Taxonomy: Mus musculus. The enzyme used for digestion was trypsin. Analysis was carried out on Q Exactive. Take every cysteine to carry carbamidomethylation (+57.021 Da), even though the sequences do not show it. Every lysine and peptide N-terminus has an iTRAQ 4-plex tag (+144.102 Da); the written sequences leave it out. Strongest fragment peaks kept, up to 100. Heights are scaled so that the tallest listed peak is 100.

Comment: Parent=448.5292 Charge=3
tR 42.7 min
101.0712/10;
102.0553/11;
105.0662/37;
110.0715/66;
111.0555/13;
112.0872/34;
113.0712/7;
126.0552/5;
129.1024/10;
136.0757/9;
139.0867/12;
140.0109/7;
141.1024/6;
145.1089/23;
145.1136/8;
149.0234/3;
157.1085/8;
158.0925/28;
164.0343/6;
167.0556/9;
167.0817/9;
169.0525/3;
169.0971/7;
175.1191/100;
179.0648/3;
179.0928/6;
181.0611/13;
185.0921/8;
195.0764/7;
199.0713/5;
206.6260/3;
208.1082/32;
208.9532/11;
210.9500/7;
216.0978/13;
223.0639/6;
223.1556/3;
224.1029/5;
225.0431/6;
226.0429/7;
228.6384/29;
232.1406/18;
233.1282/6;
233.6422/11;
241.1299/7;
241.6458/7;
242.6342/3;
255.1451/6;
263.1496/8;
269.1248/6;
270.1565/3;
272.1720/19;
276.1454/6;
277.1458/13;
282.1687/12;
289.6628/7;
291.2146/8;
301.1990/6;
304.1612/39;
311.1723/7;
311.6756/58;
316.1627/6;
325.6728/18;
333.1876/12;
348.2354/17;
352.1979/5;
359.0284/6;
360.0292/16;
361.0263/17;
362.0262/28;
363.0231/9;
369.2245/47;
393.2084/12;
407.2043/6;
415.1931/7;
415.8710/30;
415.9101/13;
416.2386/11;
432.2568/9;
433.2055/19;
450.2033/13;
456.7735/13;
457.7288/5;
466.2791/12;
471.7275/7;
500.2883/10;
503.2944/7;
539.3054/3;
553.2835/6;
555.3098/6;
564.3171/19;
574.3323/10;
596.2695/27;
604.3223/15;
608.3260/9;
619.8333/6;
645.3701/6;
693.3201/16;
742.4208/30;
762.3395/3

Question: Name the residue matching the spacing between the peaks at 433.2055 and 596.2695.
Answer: Spacing 163.0640 -> tyrosine (Y), residue mass 163.0633.

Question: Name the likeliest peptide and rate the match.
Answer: TTHS[Phospho]PYEER
Reliability: fairly high

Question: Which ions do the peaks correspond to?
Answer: y_1 +R = 175.1191 | y_2 +E = 304.1612 | y_3 +E = 433.2055 | y_4 +Y = 596.2695 | y_5 +P = 693.3201 | b_3 2+ +TTH = 242.6342 | y_1-H2O = 157.1085 | y_1-NH3 = 158.0925 | y_3-H2O = 415.1931 | y_6-H3PO4 = 762.3395 | y_7-H3PO4 2+ = 450.2033 | b_4-H3PO4 = 553.2835 | b_4-H3PO4 2+ = 277.1458 | b_5-H3PO4 2+ = 325.6728 | b_6-H3PO4 2+ = 407.2043 | b_7-H3PO4 2+ = 471.7275 | parent-H3PO4 3+ = 415.8710 | E immonium = 102.0553 | H immonium = 110.0715 | R-NH3 immonium = 112.0872 | Y immonium = 136.0757 | tag ion = 145.1089

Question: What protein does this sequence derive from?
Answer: Putative RNA-binding protein 15B (Rbm15b, Q6PHZ5), residues 603 to 611.

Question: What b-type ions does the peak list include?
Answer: b3.